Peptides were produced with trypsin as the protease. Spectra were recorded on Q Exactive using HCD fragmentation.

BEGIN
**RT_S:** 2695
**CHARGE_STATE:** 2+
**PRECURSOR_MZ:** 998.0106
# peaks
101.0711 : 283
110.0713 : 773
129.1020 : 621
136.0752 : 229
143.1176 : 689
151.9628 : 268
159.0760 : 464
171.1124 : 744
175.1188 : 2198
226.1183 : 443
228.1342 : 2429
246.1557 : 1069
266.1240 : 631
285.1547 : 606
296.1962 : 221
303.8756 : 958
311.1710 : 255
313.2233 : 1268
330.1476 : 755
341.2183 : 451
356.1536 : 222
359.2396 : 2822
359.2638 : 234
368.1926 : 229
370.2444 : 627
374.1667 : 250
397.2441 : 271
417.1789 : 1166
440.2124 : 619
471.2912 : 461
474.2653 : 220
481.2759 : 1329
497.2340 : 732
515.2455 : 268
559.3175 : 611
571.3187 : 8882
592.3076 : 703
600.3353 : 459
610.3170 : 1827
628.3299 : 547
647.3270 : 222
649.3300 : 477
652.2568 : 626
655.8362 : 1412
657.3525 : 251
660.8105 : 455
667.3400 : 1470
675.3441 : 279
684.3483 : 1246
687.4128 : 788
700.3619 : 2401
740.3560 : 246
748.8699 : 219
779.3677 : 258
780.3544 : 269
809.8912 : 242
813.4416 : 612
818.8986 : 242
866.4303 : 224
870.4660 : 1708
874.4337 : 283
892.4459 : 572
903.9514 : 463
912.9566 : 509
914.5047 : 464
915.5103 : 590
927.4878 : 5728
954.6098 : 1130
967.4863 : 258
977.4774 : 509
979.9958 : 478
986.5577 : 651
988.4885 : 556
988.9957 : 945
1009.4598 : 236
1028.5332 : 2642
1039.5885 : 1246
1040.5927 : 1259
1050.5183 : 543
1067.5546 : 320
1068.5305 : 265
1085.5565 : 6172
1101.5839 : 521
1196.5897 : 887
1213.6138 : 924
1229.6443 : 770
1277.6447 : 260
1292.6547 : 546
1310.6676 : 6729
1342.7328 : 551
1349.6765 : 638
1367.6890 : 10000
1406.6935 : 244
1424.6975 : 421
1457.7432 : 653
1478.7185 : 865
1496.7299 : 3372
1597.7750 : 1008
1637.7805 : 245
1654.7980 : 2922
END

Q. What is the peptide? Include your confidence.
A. GLGLGTEGPQGTGGLEPDLAR
Match confidence: high

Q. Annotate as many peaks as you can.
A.
- 1367.69: y14
- 571.32: y5
- 1310.67: y13
- 1085.56: y11
- 927.49: y9
- 1496.73: y15
- 1654.80: y17
- 359.24: y3
- 1028.53: y10
- 228.13: b3
- 700.36: y6
- 175.12: y1
- 610.32: b7-H2O
- 870.47: y8
- 667.34: b8-H2O
- 655.84: y13++
- 481.28: b6-H2O
- 313.22: a4
- 684.35: y14++
- 246.16: y2
- 1597.78: y16
- 989.00: parent-H2O++
- 1213.61: y12
- 1196.59: y12-NH3
- 1478.72: y15-H2O
- 171.11: b2
- 143.12: a2
- 1349.68: y14-H2O
- 813.44: y7
- 892.45: b10-H2O
- 628.33: b7
- 1292.65: y13-H2O
- 1050.52: b12-H2O
- 912.96: y19++
- 159.08: internal GT
- 903.95: y19-H2O++
- 600.34: a7
- 341.22: b4
- 226.12: internal PQ
- 1424.70: b16
- 1067.55: y11-H2O
- 101.07: imm. Q
- 675.34: y14-H2O++
- 1068.53: b12
- 1277.64: b15-H2O
- 967.49: b11
- 740.36: y15-NH3++
- 1637.78: y17-NH3
- 1406.69: b16-H2O
- 818.90: y17-H2O++
- 647.33: y13-NH3++
- 474.27: y4
- 748.87: y15++

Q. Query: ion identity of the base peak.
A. The peak at m/z 1367.6890 belongs to y14, i.e. the last 14 residues (GPQGTGGLEPDLAR), charge 1+.

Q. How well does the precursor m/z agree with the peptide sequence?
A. The m/z calculates to 998.0107, so the error is -0.1 ppm.

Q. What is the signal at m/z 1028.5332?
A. m/z 1028.5332 is due to y10, that is, the last 10 residues (TGGLEPDLAR), charge 1+.